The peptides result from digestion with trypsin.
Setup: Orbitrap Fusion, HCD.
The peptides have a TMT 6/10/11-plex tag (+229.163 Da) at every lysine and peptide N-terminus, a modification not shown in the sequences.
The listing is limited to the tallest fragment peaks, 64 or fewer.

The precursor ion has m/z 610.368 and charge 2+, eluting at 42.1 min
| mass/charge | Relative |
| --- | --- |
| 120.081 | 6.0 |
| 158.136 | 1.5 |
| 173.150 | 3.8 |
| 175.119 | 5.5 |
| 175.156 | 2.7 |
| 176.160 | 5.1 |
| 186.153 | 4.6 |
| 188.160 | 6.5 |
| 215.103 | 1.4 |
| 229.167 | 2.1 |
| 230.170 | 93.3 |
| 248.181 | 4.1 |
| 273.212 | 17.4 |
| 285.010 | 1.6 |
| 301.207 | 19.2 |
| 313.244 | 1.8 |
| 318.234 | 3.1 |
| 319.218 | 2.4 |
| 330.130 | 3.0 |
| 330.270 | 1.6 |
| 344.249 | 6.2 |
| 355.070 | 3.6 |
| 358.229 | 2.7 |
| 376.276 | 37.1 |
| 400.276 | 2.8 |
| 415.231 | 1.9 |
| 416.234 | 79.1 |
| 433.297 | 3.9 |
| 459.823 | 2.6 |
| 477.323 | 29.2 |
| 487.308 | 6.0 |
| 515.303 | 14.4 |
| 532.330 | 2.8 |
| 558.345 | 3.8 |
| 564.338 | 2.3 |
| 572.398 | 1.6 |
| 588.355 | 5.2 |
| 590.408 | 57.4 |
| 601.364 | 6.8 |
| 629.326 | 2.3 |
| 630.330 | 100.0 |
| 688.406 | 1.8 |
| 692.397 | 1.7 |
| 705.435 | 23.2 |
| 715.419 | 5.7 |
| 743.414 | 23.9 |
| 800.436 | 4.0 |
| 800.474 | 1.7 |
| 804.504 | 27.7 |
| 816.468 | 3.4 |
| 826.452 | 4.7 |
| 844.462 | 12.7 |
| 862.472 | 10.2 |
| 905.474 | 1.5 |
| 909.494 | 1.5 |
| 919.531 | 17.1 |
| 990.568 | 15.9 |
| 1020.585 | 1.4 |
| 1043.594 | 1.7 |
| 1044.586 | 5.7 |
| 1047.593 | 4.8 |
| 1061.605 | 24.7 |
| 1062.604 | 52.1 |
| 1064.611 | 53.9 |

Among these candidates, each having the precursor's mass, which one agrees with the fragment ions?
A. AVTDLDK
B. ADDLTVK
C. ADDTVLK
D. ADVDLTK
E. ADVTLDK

D, sequence ADVDLTK. Matched fragment ions of the b and y series: 5 for A, 6 for B, 6 for C, 12 for D and 8 for E.

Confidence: high
Fragment annotation: {"y1 +K": 376.276, "y2 +T": 477.323, "y3 +L": 590.408, "y4 +D": 705.435, "y5 +V": 804.504, "y6 +D": 919.531, "b1 +A": 301.207, "b2 +D": 416.234, "b3 +V": 515.303, "b4 +D": 630.330, "b5 +L": 743.414, "b6 +T": 844.462, "y3-H2O": 572.398, "y4-NH3": 688.406, "b6-H2O": 826.452, "a1": 273.212, "a3": 487.308, "a5": 715.419, "a6": 816.468, "parent-H2O^2+": 601.364, "int. DV": 215.103, "int. DVD": 330.130, "tag ion": 230.170}